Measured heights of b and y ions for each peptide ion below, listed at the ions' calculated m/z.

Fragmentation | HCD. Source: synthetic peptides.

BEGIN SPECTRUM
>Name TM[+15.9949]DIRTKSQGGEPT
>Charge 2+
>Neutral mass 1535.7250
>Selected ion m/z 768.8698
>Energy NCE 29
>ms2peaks
(217.118 1.00) y2
(660.814 0.46) b12++
(1320.621 0.28) b12
(587.315 0.14) y11++
(709.341 0.14) b13++
(364.117 0.06) b3
(249.090 0.05) b2
(862.445 0.05) b7
(1077.536 0.04) b9
(633.302 0.04) b5
(1191.579 0.03) b11
(718.346 0.03) y13++
(1288.649 0.03) y12
(644.828 0.03) y12++
(1060.538 0.03) y10
(949.477 0.02) b8
(1134.557 0.02) b10
(120.066 0.02) y1
(675.294 0.02) y7
(1173.622 0.02) y11
(734.350 0.02) b6
(460.204 0.02) y5
(588.262 0.02) y6
(904.437 0.02) y9
(539.271 0.02) b9++
(567.782 0.02) b10++
(596.293 0.02) b11++
(803.389 0.01) y8
(477.201 0.01) b4
(346.161 0.01) y3
END SPECTRUM

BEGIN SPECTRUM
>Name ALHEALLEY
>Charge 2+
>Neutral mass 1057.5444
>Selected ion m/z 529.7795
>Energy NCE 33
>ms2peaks
(635.351 1.00) b6
(182.081 0.92) y1
(522.267 0.65) b5
(748.435 0.43) b7
(451.230 0.30) b4
(877.478 0.21) b8
(322.187 0.16) b3
(311.124 0.04) y2
(318.179 0.01) b6++
END SPECTRUM

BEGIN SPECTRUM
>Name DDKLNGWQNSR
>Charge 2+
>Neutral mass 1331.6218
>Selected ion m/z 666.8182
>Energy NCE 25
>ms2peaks
(861.396 1.00) y7
(609.305 0.77) y10++
(551.791 0.61) y9++
(974.480 0.56) y8
(747.353 0.53) y6
(472.240 0.48) b4
(359.156 0.24) b3
(504.252 0.23) y4
(586.283 0.18) b5
(690.332 0.16) y5
(376.194 0.14) y3
(262.151 0.08) y2
(175.119 0.07) y1
(957.442 0.07) b8
(643.305 0.04) b6
(829.384 0.04) b7
(231.061 0.02) b2
(1071.485 0.01) b9
(479.225 0.01) b8++
(1158.517 0.01) b10
END SPECTRUM

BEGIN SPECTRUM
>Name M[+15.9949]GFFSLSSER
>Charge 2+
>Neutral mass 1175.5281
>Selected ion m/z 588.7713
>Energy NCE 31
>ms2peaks
(825.410 1.00) y7
(678.342 0.74) y6
(352.133 0.61) b3
(205.064 0.41) b2
(478.226 0.32) y4
(591.310 0.25) y5
(972.479 0.20) y8
(1029.500 0.17) y9
(175.119 0.09) y1
(391.194 0.08) y3
(304.162 0.02) y2
(499.201 0.02) b4
(586.233 0.01) b5
(413.209 0.01) y7++
(486.743 0.01) y8++
(699.317 0.01) b6
(296.158 0.01) y5++
END SPECTRUM

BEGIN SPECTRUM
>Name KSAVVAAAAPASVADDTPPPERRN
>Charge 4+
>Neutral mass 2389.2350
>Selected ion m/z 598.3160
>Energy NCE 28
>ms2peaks
(811.400 1.00) y15++
(541.269 0.81) y15+++
(541.273 0.81) y9++
(598.786 0.61) y10++
(634.305 0.41) y11++
(698.420 0.40) b8
(727.355 0.39) y13++
(769.457 0.38) b9
(133.061 0.37) y1
(762.874 0.25) y14++
(627.382 0.25) b7
(483.759 0.16) y8++
(683.839 0.16) y12++
(349.713 0.12) b8++
(556.345 0.10) b6
(314.195 0.09) b7++
(846.919 0.09) y16++
(564.948 0.06) y16+++
(385.232 0.05) b9++
(882.437 0.05) y17++
(485.308 0.05) b5
(966.512 0.04) y8
(433.236 0.03) y7++
(445.263 0.03) y3
(386.240 0.02) b4
(953.474 0.02) y19++
(278.676 0.02) b6++
(917.956 0.02) y18++
(469.277 0.02) b11++
END SPECTRUM

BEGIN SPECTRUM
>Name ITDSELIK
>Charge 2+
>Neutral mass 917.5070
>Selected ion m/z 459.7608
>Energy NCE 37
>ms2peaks
(805.430 1.00) y7
(260.197 0.88) y2
(330.166 0.86) b3
(147.113 0.75) y1
(546.241 0.65) b5
(589.356 0.57) y5
(373.281 0.52) y3
(704.383 0.49) y6
(215.139 0.34) b2
(502.324 0.15) y4
(417.198 0.13) b4
(659.325 0.05) b6
END SPECTRUM

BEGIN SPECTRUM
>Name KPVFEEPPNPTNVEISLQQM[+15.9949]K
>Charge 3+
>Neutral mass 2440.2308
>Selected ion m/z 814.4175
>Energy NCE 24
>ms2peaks
(1038.526 1.00) b9
(750.381 0.95) y6
(992.508 0.91) y8
(725.372 0.89) b13++
(702.364 0.76) y12++
(1205.620 0.64) y10
(863.466 0.63) y7
(730.377 0.59) b6
(789.894 0.50) b14++
(675.838 0.48) b12++
(618.817 0.34) b11++
(1091.577 0.31) y9
(663.349 0.30) y5
(550.265 0.29) y4
(856.438 0.25) y15++
(846.436 0.21) b15++
(519.766 0.20) b9++
(1236.626 0.16) b11
(422.207 0.15) y3
(294.148 0.15) y2
(568.293 0.12) b10++
(1306.667 0.12) y11
(147.113 0.12) y1
(827.430 0.10) b7
(601.334 0.10) b5
(1350.669 0.09) b12
(546.292 0.08) y9++
(1403.720 0.08) y12
(653.837 0.08) y11++
(414.219 0.07) b7++
(462.745 0.07) b8++
(472.292 0.07) b4
(325.223 0.07) b3
(1010.523 0.07) b18++
(889.952 0.06) b16++
(946.494 0.06) b17++
(496.758 0.06) y8++
(1074.552 0.05) b19++
(924.483 0.04) b8
(432.236 0.04) y7++
(226.155 0.04) b2
END SPECTRUM

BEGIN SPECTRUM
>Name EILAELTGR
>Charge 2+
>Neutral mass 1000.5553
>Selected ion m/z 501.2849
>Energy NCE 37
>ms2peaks
(646.352 1.00) y6
(759.436 0.77) y7
(575.315 0.63) y5
(446.272 0.53) y4
(243.134 0.34) b2
(333.188 0.22) y3
(175.119 0.16) y1
(232.140 0.11) y2
(356.218 0.04) b3
(427.255 0.02) b4
(872.520 0.01) y8
END SPECTRUM